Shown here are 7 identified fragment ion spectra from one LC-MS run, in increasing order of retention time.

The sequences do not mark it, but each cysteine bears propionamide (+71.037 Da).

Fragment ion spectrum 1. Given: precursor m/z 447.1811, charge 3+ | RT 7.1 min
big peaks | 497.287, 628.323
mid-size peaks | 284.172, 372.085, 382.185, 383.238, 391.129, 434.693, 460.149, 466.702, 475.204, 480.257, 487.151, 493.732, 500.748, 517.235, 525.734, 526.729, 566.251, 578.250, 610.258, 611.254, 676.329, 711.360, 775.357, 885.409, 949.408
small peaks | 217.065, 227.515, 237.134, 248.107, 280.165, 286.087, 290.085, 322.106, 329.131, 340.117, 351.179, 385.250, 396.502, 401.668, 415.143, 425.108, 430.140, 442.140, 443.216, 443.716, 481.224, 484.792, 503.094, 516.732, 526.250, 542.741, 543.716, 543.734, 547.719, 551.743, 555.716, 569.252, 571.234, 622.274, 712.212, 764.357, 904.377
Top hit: CDTCM[Oxidation]MNVHK, probability 98%
Chemical formula: C51H86N16O18S4; Calculated mass: 1338.5189 Da; Taxon: Homo sapiens
Matched peaks:
284.172  y2+
383.238  y3+
497.287  y4+
628.323  y5+
775.357  y6+
949.408  y7+
475.204  y7++
525.734  y8++
290.085  b2+
391.129  b3+
712.212  b5+
480.257  y4-NH3+
711.360  y6-CH4SO+
885.409  y7-CH4SO+
466.702  y7-NH3++
493.732  y8-CH4SO++
516.732  y8-H2O++
351.179  int. NVH

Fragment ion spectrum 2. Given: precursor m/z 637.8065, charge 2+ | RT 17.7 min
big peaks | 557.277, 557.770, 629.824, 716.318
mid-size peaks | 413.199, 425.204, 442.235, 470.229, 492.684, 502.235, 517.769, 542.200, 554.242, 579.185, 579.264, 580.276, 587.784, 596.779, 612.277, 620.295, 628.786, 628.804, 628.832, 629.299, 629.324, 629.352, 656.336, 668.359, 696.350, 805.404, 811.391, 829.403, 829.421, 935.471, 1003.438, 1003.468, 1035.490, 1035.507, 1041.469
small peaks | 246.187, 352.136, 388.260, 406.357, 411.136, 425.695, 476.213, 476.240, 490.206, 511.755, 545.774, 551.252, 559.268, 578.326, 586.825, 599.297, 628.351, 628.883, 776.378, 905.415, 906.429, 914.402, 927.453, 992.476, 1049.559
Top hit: TGICIHETDSK, probability 99%
Chemical formula: C52H87N15O20S; Calculated mass: 1273.5973 Da; Taxon: Homo sapiens
Matched peaks:
579.264  y5+
716.318  y6+
829.403  y7+
1003.438  y8+
502.235  y8++
696.350  b6+
413.199  b7++
1041.469  b9+
811.391  y7-H2O+
668.359  a6+
628.804  p-H2O++
629.299  p-NH3++
554.242  int. CIHE

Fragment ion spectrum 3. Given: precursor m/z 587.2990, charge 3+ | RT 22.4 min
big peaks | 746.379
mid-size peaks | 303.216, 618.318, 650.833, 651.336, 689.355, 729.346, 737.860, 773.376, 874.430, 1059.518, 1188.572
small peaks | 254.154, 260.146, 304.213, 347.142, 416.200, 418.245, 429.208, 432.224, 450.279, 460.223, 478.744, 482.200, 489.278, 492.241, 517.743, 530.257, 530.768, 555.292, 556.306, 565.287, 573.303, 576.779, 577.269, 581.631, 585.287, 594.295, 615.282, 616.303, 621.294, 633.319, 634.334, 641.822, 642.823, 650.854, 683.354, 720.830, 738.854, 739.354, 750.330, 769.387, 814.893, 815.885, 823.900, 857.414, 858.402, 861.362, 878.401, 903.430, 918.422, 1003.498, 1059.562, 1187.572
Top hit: LTACLQGQQGAEADKR, probability 99%
Chemical formula: C71H122N24O26S; Calculated mass: 1758.8683 Da; Taxon: Homo sapiens
Matched peaks:
303.216  y2+
418.245  y3+
489.278  y4+
618.318  y5+
689.355  y6+
746.379  y7+
874.430  y8+
1059.518  y10+
530.257  y10++
1187.572  y11+
594.295  y11++
650.833  y12++
737.860  y13++
492.241  y13+++
773.376  y14++
823.900  y15++
460.223  b4+
573.303  b5+
729.346  y7-NH3+
857.414  y8-NH3+
429.208  y8-NH3++
585.287  y11-H2O++
641.822  y12-H2O++
814.893  y15-H2O++
555.292  b5-H2O+
683.354  b6-H2O+
432.224  a4+
581.631  p-NH3+++
416.200  int. CLQ
1188.572  y11+ iso1

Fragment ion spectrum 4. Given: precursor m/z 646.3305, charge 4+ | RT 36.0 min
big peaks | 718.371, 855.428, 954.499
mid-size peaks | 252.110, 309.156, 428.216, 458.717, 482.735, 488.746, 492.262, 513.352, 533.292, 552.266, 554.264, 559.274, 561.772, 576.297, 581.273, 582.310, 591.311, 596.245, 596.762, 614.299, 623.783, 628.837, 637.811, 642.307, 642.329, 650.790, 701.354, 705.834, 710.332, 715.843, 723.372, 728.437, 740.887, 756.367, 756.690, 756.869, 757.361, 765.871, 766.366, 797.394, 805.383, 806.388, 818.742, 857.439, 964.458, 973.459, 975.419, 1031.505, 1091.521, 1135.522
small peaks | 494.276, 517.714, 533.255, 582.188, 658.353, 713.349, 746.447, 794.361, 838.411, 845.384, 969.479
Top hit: KSSSSVHLM[Oxidation]EPQTTVVHNATDGIK, probability 90%
Chemical formula: C108H180N32O39S; Calculated mass: 2581.2806 Da; Taxon: Homo sapiens
Matched peaks:
533.292  y5+
718.371  y7+
855.428  y8+
428.216  y8++
954.499  y9+
740.887  y14++
818.742  y23+++
614.299  y23++++
576.297  b6+
713.349  b7+
838.411  y8-NH3+
559.274  b6-NH3+
705.834  b13-H2O++
756.367  b14-H2O++
806.388  b15-NH3++
756.869  b14-H2O++ iso1

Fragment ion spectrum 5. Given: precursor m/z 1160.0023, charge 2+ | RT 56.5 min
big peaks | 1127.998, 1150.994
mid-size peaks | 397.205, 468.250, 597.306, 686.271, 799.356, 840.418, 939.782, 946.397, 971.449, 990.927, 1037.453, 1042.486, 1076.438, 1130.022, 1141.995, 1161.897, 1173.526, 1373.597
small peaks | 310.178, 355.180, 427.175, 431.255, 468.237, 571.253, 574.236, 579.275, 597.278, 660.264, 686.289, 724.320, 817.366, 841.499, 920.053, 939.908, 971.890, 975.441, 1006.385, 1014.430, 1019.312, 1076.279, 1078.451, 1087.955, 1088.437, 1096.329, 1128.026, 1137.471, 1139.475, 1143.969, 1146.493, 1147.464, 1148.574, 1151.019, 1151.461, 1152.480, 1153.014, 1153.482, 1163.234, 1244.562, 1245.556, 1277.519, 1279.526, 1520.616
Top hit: ASSHSTDLM[Oxidation]EAMAMGSVEASYK, probability 99%
Chemical formula: C94H151N25O37S3; Calculated mass: 2317.9865 Da; Taxon: Homo sapiens
Matched peaks:
310.178  y2+
397.205  y3+
468.250  y4+
597.278  y5+
840.418  y8+
971.449  y9+
1042.486  y10+
1173.526  y11+
1244.562  y12+
1373.597  y13+
1520.616  y14+
817.366  y15++
1037.453  y19++
571.253  b6+
686.271  b7+
799.356  b8+
946.397  b9+
1146.493  b11+
1277.519  b12+
579.275  y5-H2O+
1127.998  p-CH4SO++
1150.994  p-H2O++
1245.556  y12+ iso1

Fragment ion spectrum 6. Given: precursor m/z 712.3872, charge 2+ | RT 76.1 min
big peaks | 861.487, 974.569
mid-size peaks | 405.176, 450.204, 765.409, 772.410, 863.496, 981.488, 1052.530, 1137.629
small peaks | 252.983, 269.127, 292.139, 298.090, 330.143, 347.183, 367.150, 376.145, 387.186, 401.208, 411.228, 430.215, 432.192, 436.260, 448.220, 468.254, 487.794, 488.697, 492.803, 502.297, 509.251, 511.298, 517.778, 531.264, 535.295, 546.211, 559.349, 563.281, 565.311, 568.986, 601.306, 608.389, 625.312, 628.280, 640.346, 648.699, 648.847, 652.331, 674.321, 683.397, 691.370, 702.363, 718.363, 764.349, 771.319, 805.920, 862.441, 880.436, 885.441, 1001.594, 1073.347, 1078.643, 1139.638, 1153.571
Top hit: SGAAYIGGICSLLK, probability 90%
Chemical formula: C63H106N16O19S; Calculated mass: 1422.7541 Da; Taxon: Homo sapiens
Matched peaks:
861.487  y8+
974.569  y9+
487.794  y9++
1137.629  y10+
640.346  y12++
450.204  b5+
563.281  b6+
269.127  b4-H2O+
432.192  b5-H2O+
772.410  b9-H2O+

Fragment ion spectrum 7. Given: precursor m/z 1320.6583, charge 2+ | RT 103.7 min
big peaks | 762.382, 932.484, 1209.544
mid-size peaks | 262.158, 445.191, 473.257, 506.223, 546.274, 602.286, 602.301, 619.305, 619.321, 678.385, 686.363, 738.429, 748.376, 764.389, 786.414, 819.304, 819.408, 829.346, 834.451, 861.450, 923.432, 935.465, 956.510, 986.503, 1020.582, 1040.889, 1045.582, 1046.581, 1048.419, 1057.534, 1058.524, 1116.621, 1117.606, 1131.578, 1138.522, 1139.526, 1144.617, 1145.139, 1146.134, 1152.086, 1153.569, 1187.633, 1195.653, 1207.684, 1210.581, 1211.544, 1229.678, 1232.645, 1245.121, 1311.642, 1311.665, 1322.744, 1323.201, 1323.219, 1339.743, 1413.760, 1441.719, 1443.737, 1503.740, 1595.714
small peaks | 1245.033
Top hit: LEQMFLVALADTVATTSTELDESR, probability 90%
Chemical formula: C113H186N28O42S; Calculated mass: 2639.3000 Da; Taxon: Homo sapiens
Matched peaks:
506.223  y4+
619.305  y5+
1138.522  y10+
1209.544  y11+
1595.714  y15+
762.382  b6+
861.450  b7+
932.484  b8+
1045.582  b9+
1116.621  b10+
602.286  y5-NH3+
1413.760  b13-H2O+
1311.642  p-H2O++
445.191  int. LDES
1139.526  y10+ iso1

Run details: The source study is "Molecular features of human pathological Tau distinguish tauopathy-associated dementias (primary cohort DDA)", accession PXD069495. Derived from Homo sapiens. Recorded for this sample: material: cerebral cortex; clinical group: chronic traumatic encephalopathy; extract: sarkosyl-insoluble fraction. Digested with trypsin. Instrument used: timsTOF Pro.